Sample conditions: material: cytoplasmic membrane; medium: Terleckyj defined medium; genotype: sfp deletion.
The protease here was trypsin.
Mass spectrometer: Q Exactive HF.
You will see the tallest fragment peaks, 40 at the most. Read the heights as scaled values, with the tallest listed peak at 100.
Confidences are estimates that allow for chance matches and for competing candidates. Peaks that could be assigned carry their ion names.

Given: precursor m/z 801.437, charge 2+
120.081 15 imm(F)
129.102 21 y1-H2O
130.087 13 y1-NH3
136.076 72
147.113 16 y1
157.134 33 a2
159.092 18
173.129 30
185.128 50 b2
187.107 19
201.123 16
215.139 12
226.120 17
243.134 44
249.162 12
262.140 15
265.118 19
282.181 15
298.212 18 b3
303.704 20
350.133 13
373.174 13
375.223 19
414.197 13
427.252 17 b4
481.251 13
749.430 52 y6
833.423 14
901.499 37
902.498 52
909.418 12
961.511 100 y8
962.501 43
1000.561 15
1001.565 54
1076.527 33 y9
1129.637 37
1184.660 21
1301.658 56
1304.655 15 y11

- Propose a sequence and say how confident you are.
  ALLEVDPDFRDALK
Confidence in the match: 0.90